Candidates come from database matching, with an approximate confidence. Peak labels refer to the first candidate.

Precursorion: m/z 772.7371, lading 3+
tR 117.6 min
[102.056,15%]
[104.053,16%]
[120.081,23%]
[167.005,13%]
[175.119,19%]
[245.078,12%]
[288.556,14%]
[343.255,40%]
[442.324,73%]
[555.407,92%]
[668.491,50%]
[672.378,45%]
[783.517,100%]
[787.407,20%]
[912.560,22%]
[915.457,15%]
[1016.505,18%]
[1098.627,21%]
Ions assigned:
Imm-E: 102.056
Imm-M: 104.053
y1: 175.119
internal DE: 245.078
b1: 343.255
b2: 442.324
b3: 555.407
b4: 668.491
y6: 672.378
b5: 783.517
y7: 787.407
b6: 912.560
y8: 915.457
y9: 1016.505
b8: 1098.627
Proposed sequence: [TMT6plex]-LVILDEADAMTQDAQNALR
Estimated confidence: very strong, 99%
Other candidates: none close
Monoisotopic mass: 2315.1994 Da; Precursor mass error: -4.3 ppm; Share of listed intensity explained: 92%; Bonds covered: 12 of 18; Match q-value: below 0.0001; Protein match: Activator 1 subunit 5 (rfc5, Q6DRK4); Location: 115-133; Measured neutral mass: 2315.189 Da

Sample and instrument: Organism of origin: Danio rerio. Conditions of this sample: material: testis; time: 21 days exposure. Digestion: trypsin. Instrument | Q Exactive.